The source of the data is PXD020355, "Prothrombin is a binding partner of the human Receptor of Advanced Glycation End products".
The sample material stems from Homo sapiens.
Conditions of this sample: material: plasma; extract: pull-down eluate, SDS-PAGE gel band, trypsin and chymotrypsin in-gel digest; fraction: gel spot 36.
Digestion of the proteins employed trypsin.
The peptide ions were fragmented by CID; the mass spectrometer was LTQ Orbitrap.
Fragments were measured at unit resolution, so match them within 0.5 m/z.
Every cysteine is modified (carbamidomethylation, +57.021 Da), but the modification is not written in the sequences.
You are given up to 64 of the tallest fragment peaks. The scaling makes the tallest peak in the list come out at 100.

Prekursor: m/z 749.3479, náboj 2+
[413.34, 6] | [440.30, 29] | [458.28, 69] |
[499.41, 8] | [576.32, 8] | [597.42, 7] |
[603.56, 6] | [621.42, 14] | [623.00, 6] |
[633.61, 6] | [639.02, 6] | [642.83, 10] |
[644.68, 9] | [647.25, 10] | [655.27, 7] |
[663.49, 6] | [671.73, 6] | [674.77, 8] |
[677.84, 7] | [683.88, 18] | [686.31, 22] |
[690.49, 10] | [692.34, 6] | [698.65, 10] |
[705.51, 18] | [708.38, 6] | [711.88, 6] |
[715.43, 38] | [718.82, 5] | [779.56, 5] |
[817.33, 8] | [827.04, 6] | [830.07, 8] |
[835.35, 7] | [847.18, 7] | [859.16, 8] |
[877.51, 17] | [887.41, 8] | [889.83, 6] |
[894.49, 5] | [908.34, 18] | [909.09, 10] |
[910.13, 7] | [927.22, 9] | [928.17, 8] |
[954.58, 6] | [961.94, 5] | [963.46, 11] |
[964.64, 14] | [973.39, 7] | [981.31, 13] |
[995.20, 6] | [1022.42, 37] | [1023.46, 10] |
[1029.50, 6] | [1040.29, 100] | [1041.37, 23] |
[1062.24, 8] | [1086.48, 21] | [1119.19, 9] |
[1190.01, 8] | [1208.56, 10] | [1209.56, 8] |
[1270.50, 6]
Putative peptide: VGTCVSEGSYPAGTL
How sure: highly likely, 90%
PTMs: only the fixed ones
Formula: C63H100N16O24S
Explained intensity: 50%
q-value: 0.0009
Precursor neutral mass: 1496.681 Da
Cleavage: one end was not made by the enzyme
Order not shown by the fragments: V1-V5, E7-G8, P11-A12, G13-L15
Assigned peaks:
[413.34, 6] <unknown> | [440.30, 29] <y5-H2O> | [458.28, 69] <y5> |
[499.41, 8] <b5-H2O> | [576.32, 8] <a6> | [597.42, 7] <unknown> |
[603.56, 6] <unknown> | [621.42, 14] <y6> | [623.00, 6] <unknown> |
[633.61, 6] <unknown> | [639.02, 6] <unknown> | [642.83, 10] <unknown> |
[644.68, 9] <unknown> | [647.25, 10] <unknown> | [655.27, 7] <unknown> |
[663.49, 6] <unknown> | [671.73, 6] <unknown> | [674.77, 8] <unknown> |
[677.84, 7] <unknown> | [683.88, 18] <unknown> | [686.31, 22] <unknown> |
[690.49, 10] <unknown> | [692.34, 6] <unknown> | [698.65, 10] <unknown> |
[705.51, 18] <unknown> | [708.38, 6] <y7> | [711.88, 6] <unknown> |
[715.43, 38] <b7-H2O> | [718.82, 5] <unknown> | [779.56, 5] <unknown> |
[817.33, 8] <unknown> | [827.04, 6] <unknown> | [830.07, 8] <unknown> |
[835.35, 7] <unknown> | [847.18, 7] <unknown> | [859.16, 8] <unknown> |
[877.51, 17] <b9> | [887.41, 8] <unknown> | [889.83, 6] <unknown> |
[894.49, 5] <y9> | [908.34, 18] <unknown> | [909.09, 10] <unknown> |
[910.13, 7] <unknown> | [927.22, 9] <unknown> | [928.17, 8] <unknown> |
[954.58, 6] <unknown> | [961.94, 5] <unknown> | [963.46, 11] <y10-H2O> |
[964.64, 14] <unknown> | [973.39, 7] <unknown> | [981.31, 13] <y10> |
[995.20, 6] <unknown> | [1022.42, 37] <b10-H2O> | [1023.46, 10] <b10-H2O M+1> |
[1029.50, 6] <unknown> | [1040.29, 100] <b10> | [1041.37, 23] <b10 M+1> |
[1062.24, 8] <unknown> | [1086.48, 21] <unknown> | [1119.19, 9] <unknown> |
[1190.01, 8] <unknown> | [1208.56, 10] <b12> | [1209.56, 8] <b12 M+1> |
[1270.50, 6] <unknown>